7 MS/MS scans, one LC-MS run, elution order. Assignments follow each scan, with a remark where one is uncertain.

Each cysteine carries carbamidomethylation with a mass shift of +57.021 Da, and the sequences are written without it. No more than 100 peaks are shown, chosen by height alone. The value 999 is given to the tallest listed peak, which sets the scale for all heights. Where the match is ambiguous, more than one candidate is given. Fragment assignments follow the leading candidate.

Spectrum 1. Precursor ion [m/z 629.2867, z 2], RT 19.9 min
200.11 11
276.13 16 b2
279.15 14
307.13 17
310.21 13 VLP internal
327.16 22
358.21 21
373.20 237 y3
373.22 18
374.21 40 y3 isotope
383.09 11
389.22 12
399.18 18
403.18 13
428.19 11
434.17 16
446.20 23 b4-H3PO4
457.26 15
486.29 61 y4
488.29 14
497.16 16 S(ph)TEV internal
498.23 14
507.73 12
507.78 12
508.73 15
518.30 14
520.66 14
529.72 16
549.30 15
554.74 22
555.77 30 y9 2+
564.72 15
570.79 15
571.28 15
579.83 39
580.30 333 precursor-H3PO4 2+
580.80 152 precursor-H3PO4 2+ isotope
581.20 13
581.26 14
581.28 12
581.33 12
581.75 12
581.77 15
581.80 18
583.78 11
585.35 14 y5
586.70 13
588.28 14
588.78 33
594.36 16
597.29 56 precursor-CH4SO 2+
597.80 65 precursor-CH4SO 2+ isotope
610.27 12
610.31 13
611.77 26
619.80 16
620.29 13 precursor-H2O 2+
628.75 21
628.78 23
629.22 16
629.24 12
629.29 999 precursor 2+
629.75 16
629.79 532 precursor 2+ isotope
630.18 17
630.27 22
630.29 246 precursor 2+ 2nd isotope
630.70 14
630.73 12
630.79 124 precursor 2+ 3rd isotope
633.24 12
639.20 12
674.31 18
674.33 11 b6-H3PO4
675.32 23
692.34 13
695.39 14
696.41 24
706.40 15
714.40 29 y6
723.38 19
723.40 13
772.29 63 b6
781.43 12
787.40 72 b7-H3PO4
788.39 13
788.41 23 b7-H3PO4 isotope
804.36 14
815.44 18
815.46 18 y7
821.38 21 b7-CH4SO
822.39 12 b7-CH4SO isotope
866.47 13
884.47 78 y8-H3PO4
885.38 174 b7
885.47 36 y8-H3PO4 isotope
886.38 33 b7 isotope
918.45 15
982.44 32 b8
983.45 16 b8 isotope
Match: M(ox)KS(ph)TEVLPEK
Assignment confidence: 95%
Runners-up: none in contention
Precursor error: -10.7 ppm
Backbone bonds with an ion: 8 of 9
Protein: Utrophin (UTRN, P46939)

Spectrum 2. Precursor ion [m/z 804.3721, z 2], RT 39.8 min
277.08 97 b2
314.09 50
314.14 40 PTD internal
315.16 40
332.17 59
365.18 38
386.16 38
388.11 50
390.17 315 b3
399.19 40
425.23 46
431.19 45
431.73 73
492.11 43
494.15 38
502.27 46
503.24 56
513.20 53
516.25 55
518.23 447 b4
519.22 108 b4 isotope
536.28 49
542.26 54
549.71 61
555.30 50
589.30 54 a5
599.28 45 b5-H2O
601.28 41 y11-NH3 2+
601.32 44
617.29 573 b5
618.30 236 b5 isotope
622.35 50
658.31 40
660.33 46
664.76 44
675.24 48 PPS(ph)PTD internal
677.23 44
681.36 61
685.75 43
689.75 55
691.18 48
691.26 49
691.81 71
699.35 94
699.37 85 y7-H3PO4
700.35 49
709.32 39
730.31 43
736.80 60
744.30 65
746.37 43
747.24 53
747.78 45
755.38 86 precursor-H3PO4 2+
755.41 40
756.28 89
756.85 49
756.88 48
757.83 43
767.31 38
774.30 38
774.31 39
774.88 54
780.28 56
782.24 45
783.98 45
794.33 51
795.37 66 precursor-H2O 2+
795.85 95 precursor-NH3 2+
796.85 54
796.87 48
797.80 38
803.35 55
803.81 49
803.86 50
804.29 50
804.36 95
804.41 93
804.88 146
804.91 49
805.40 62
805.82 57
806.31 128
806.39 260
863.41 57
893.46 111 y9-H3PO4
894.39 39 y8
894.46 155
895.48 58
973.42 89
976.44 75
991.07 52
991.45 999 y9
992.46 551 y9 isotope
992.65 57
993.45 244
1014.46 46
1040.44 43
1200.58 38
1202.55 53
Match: M(ox)EIQVPPS(ph)PTDVAK
Assignment confidence: 75%
Runners-up: M(ox)EIQVPPSPT(ph)DVAK, 15%
Protein: Rho GTPase-activating protein 21 (ARHGAP21, Q5T5U3)

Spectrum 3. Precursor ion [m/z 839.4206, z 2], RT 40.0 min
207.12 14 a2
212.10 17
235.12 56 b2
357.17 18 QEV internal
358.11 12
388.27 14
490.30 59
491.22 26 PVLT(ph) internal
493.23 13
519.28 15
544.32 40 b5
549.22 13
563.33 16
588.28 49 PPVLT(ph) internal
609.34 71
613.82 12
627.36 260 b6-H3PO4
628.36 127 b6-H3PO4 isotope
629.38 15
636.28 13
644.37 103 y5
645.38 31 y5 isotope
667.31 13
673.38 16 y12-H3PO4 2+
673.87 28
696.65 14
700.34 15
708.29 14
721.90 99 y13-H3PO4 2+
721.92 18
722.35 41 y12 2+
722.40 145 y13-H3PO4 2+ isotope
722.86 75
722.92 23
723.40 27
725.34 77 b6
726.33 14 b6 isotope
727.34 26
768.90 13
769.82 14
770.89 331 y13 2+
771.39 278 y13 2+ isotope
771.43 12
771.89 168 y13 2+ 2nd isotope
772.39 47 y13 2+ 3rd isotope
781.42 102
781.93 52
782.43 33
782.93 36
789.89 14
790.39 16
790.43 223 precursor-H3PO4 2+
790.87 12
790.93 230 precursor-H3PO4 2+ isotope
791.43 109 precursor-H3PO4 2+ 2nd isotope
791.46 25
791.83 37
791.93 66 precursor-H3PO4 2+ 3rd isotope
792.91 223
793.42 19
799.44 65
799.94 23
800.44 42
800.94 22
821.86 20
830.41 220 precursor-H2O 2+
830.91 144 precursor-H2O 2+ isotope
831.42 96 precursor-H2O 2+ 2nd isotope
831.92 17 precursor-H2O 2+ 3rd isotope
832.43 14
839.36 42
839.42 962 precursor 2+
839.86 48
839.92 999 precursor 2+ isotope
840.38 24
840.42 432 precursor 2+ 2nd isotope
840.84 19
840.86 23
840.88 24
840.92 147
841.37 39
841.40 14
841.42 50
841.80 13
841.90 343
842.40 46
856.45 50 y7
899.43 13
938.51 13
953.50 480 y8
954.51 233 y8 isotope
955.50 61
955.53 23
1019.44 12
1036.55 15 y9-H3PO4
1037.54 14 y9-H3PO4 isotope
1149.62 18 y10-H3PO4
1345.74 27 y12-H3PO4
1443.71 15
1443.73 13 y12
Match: HPPVLT(ph)PPDQEVIR
Assignment confidence: 99%
Runners-up: none in contention
Precursor error: -1.2 ppm
Backbone bonds with an ion: 6 of 13
Protein: Isoform Beta-II of Protein kinase C beta type (PRKCB, P05771-2)

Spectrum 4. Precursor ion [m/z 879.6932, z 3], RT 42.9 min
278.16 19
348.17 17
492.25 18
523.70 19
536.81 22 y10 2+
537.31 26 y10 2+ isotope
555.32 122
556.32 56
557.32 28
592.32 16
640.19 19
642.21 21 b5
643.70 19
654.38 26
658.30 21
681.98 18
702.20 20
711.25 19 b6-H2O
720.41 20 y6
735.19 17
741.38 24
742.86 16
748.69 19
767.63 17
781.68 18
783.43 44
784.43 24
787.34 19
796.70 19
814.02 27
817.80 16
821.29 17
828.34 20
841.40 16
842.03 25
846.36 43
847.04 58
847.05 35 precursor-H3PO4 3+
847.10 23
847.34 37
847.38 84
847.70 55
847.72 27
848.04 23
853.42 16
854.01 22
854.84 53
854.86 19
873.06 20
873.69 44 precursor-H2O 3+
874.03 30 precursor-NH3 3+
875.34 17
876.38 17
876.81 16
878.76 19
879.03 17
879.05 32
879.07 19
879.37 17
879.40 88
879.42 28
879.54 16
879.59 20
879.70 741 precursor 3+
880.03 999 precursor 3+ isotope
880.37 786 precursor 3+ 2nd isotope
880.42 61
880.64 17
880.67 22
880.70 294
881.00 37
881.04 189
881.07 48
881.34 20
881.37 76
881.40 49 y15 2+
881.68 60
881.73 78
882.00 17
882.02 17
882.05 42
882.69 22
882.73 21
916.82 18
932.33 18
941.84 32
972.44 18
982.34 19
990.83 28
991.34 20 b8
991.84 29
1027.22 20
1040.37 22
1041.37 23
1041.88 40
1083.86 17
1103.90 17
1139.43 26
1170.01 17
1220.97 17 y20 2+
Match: VPSY(ph)DSFDSEDY(ph)PAALPNHKPK
Assignment confidence: 45%
Runners-up: VPSY(ph)DS(ph)FDSEDYPAALPNHKPK, 10%; VPS(ph)YDS(ph)FDSEDYPAALPNHKPK, 10%; VPS(ph)YDSFDSEDY(ph)PAALPNHKPK, 5%

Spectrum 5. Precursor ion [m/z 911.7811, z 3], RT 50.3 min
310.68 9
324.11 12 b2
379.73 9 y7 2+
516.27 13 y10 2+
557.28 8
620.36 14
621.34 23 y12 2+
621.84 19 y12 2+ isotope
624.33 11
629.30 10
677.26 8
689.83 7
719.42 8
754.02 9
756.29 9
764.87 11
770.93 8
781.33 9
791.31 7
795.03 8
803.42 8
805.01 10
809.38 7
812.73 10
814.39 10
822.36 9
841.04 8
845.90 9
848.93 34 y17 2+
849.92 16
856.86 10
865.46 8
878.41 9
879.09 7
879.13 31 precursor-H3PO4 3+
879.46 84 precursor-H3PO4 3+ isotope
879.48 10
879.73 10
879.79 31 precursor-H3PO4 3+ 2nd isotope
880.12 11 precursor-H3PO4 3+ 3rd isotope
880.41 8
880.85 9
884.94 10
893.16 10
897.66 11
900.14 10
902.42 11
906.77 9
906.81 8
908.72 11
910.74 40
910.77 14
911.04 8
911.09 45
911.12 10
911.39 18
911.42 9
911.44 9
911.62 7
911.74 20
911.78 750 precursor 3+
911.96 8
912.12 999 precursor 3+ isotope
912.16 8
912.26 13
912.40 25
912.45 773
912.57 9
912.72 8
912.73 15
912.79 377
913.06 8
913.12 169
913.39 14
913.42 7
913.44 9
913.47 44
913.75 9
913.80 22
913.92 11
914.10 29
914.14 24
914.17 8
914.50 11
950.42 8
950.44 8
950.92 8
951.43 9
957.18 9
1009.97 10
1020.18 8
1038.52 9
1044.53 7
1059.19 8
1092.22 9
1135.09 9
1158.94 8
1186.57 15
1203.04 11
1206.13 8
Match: RS(ph)LELSSLAGPGEDPLSADSLGKPTR
Assignment confidence: 45%
Runners-up: RSLELS(ph)SLAGPGEDPLSADSLGKPTR, 25%; RSLELSS(ph)LAGPGEDPLSADSLGKPTR, 15%
Protein: Phosphatidylinositol-3,5-bisphosphate 3-phosphatase MTMR3 (MTMR3, Q13615)

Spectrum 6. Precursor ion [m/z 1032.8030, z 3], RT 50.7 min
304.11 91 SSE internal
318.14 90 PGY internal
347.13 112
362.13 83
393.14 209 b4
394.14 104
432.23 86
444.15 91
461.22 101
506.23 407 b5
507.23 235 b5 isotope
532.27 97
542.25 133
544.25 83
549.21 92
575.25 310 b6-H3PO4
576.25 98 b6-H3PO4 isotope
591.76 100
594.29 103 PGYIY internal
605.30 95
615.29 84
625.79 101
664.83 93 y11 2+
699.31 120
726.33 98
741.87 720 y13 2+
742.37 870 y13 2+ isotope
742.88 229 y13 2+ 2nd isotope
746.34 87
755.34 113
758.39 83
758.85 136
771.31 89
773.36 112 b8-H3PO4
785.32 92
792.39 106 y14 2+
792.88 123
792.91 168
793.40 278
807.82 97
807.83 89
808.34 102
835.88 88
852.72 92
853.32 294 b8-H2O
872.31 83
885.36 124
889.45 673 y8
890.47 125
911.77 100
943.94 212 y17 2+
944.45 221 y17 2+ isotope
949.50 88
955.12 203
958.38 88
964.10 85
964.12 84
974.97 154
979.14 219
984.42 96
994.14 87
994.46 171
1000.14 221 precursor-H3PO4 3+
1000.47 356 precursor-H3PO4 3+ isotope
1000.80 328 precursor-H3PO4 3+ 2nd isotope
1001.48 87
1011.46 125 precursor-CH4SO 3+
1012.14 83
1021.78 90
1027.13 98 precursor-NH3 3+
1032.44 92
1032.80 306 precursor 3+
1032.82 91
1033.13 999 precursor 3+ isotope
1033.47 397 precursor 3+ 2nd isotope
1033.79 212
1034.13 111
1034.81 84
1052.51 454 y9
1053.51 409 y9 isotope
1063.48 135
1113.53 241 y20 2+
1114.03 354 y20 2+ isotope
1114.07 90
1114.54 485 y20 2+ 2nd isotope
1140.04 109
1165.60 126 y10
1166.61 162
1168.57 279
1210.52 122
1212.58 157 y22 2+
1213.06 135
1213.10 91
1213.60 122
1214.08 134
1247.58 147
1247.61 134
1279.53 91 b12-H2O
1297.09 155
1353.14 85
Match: M(ox)SSAIS(ph)PTPEISSETPGYIYSSNFHAVK
Assignment confidence: 98%
Runners-up: none in contention
Precursor error: +1.2 ppm
Backbone bonds with an ion: 11 of 27
Protein: Isoform 4 of Sorbin and SH3 domain-containing protein 1 (SORBS1, Q9BX66-4)

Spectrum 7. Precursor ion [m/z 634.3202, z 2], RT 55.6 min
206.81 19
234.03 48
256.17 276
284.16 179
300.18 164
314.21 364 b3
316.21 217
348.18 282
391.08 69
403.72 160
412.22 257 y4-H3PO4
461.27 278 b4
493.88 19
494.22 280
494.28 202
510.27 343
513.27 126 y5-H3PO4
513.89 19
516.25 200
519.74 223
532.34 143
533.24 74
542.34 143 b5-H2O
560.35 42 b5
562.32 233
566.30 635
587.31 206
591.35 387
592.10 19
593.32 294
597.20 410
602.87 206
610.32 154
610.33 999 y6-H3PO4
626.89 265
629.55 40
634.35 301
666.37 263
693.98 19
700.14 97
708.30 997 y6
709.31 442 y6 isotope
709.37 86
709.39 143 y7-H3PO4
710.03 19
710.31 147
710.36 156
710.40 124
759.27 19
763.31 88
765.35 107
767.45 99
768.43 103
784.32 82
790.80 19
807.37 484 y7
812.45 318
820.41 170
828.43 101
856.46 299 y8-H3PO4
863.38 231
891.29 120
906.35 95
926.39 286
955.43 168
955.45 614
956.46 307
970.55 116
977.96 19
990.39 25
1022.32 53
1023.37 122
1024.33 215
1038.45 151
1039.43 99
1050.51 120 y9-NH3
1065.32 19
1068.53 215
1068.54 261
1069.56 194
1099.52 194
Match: SILFVPTS(ph)APR
Assignment confidence: 85%
Runners-up: SILFVPT(ph)SAPR, 10%
Precursor error: -9.1 ppm
Backbone bonds with an ion: 3 of 10
Protein: Endoplasmin (HSP90B1, P14625)

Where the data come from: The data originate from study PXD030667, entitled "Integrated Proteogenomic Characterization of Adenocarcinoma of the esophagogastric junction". The sample was sourced from Homo sapiens. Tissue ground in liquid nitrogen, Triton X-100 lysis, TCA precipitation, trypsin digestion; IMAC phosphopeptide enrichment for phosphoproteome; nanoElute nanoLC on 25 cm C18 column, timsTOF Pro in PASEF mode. Digestion was done with trypsin.